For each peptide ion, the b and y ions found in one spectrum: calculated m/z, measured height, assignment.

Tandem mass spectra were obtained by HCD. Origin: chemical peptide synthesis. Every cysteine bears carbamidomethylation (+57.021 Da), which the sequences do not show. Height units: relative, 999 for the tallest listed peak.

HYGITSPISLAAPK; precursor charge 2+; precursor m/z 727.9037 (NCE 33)
301.130 ... 999 <b2>
244.166 ... 866 <y2>
1154.678 ... 691 <y12>
147.113 ... 377 <y1>
1211.642 ... 363 <b12>
984.572 ... 341 <y10>
1317.741 ... 280 <y13>
796.493 ... 201 <y8>
471.235 ... 190 <b4>
358.151 ... 170 <b3>
883.525 ... 170 <y9>
315.203 ... 169 <y3>
956.484 ... 166 <b9>
1140.605 ... 150 <b11>
586.356 ... 131 <y6>
478.745 ... 121 <b9++>
869.452 ... 110 <b8>
659.315 ... 105 <b6>
386.240 ... 99 <y4>
499.324 ... 89 <y5>
435.229 ... 77 <b8++>
572.283 ... 75 <b5>

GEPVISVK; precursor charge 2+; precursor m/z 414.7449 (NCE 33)
446.297 ... 999 <y4>
642.419 ... 880 <y6>
321.713 ... 847 <y6++>
333.213 ... 724 <y3>
147.113 ... 710 <y1>
545.366 ... 701 <y5>
187.071 ... 439 <b2>
246.181 ... 247 <y2>
383.193 ... 45 <b4>

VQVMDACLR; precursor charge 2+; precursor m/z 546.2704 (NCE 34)
864.407 ... 999 <y7>
228.134 ... 647 <b2>
765.338 ... 545 <y6>
519.271 ... 361 <y4>
175.119 ... 343 <y1>
634.298 ... 233 <y5>
327.203 ... 75 <b3>
288.203 ... 54 <y2>
448.234 ... 45 <y3>
992.465 ... 37 <y8>
383.173 ... 12 <y6++>

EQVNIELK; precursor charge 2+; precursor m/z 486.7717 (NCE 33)
357.177 ... 999 <b3>
843.493 ... 999 <y7>
616.366 ... 793 <y5>
147.113 ... 599 <y1>
260.197 ... 509 <y2>
471.220 ... 497 <b4>
502.324 ... 234 <y4>
584.304 ... 157 <b5>
258.108 ... 28 <b2>

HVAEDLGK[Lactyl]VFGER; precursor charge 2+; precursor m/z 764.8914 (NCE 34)
1292.648 ... 999 <y11>
237.135 ... 491 <b2>
977.541 ... 263 <y8>
1391.717 ... 236 <y12>
1221.611 ... 151 <y10>
1092.568 ... 143 <y9>
864.457 ... 122 <y7>
175.119 ... 122 <y1>
508.251 ... 50 <y4>
552.241 ... 48 <b5>
308.172 ... 47 <b3>
607.320 ... 44 <y5>
361.183 ... 35 <y3>
665.325 ... 31 <b6>
437.214 ... 29 <b4>
922.463 ... 27 <b8>
807.436 ... 22 <y6>
1021.531 ... 15 <b9>
1168.600 ... 11 <b10>
304.162 ... 10 <y2>

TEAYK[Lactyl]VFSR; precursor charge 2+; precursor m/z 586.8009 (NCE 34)
175.119 ... 999 <y1>
942.504 ... 580 <y7>
231.098 ... 405 <b2>
871.467 ... 325 <y6>
708.404 ... 320 <y5>
508.288 ... 243 <y4>
302.135 ... 140 <b3>
409.219 ... 138 <y3>
436.237 ... 88 <y6++>
262.151 ... 70 <y2>

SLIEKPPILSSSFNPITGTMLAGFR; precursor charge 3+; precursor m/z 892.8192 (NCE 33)
1163.624 ... 999 <y11>
953.487 ... 905 <y9>
175.119 ... 601 <y1>
852.440 ... 477 <y8>
201.123 ... 443 <b2>
1149.624 ... 282 <b22++>
1277.667 ... 236 <y12>
314.207 ... 202 <b3>
694.370 ... 157 <y6>
443.250 ... 149 <b4>
563.330 ... 147 <y5>
379.209 ... 139 <y3>
878.535 ... 131 <b8>
450.246 ... 122 <y4>
1066.571 ... 108 <y10>
383.229 ... 100 <b7++>
795.418 ... 97 <y7>
1399.783 ... 82 <b13>
322.187 ... 82 <y2>
991.619 ... 75 <b9>
439.771 ... 63 <b8++>
765.451 ... 57 <b7>

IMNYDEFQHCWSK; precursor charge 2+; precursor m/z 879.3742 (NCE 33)
717.314 ... 999 <y5>
1236.510 ... 958 <y9>
580.255 ... 807 <y4>
245.132 ... 736 <b2>
234.145 ... 564 <y2>
359.175 ... 538 <b3>
992.441 ... 531 <y7>
1121.483 ... 447 <y8>
420.224 ... 413 <y3>
1399.574 ... 387 <y10>
147.113 ... 361 <y1>
1513.616 ... 307 <y11>
700.290 ... 243 <y10++>
845.372 ... 241 <y6>
822.832 ... 209 <y12++>
757.312 ... 154 <y11++>
618.759 ... 88 <y9++>

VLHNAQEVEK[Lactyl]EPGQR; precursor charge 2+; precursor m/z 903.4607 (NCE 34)
457.252 ... 999 <y4>
1456.703 ... 693 <y12>
350.219 ... 577 <b3>
1342.660 ... 553 <y11>
175.119 ... 461 <y1>
1271.623 ... 356 <y10>
797.384 ... 346 <y13++>
915.453 ... 318 <y7>
1143.564 ... 292 <y9>
1014.521 ... 290 <y8>
786.410 ... 248 <y6>
586.294 ... 171 <y5>
535.299 ... 170 <b5>
464.262 ... 138 <b4>
792.400 ... 102 <b7>
1593.762 ... 88 <y13>
891.468 ... 82 <b8>
663.357 ... 69 <b6>
1349.670 ... 68 <b11>
1020.511 ... 50 <b9>
853.926 ... 43 <y14++>
213.160 ... 41 <b2>
360.199 ... 33 <y3>

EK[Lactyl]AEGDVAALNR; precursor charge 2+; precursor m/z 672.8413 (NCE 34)
1015.517 ... 999 <y10>
815.437 ... 630 <y8>
944.480 ... 539 <y9>
643.389 ... 323 <y6>
544.320 ... 309 <y5>
330.166 ... 229 <b2>
473.283 ... 160 <y4>
758.416 ... 148 <y7>
175.119 ... 136 <y1>
401.203 ... 134 <b3>
402.246 ... 100 <y3>
289.162 ... 70 <y2>
530.246 ... 15 <b4>
801.362 ... 12 <b7>

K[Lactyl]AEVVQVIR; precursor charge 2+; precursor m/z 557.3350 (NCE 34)
842.509 ... 999 <y7>
913.547 ... 597 <y8>
614.398 ... 397 <y5>
713.467 ... 384 <y6>
401.203 ... 340 <b3>
272.160 ... 276 <b2>
515.330 ... 170 <y4>
175.119 ... 151 <y1>
387.271 ... 71 <y3>
288.203 ... 67 <y2>
500.271 ... 56 <b4>
599.340 ... 13 <b5>
727.398 ... 10 <b6>
826.467 ... 8 <b7>
307.703 ... 7 <y5++>

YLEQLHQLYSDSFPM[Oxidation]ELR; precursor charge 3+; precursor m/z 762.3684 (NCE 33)
661.334 ... 999 <y5>
331.171 ... 487 <y5++>
1025.542 ... 342 <b8>
912.457 ... 340 <b7>
277.155 ... 303 <b2>
1097.493 ... 301 <y9>
175.119 ... 297 <y1>
895.434 ... 242 <y7>
288.203 ... 218 <y2>
784.399 ... 158 <b6>
1260.557 ... 145 <y10>
1188.605 ... 112 <b9>
808.402 ... 106 <y6>
564.281 ... 97 <y4>
1010.461 ... 96 <y8>
1373.641 ... 91 <y11>
417.246 ... 68 <y3>
1004.975 ... 63 <y16++>
819.883 ... 61 <y13++>
456.732 ... 56 <b7++>
1501.699 ... 54 <y12>
404.705 ... 53 <y6++>
534.256 ... 49 <b4>
638.322 ... 45 <b10++>
594.806 ... 45 <b9++>
406.197 ... 45 <b3>
513.274 ... 37 <b8++>

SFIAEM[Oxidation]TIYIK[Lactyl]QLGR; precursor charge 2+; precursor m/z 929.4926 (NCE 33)
949.547 ... 999 <y7>
235.108 ... 577 <b2>
1163.678 ... 436 <y9>
673.399 ... 419 <y5>
786.483 ... 357 <y6>
1062.631 ... 324 <y8>
175.119 ... 292 <y1>
348.192 ... 278 <b3>
473.283 ... 235 <y4>
232.140 ... 229 <y2>
1510.793 ... 135 <y12>
345.224 ... 132 <y3>
1626.845 ... 109 <b13>
1439.756 ... 105 <y11>
1310.714 ... 94 <y10>
419.229 ... 72 <b4>
548.271 ... 55 <b5>
796.355 ... 26 <b7>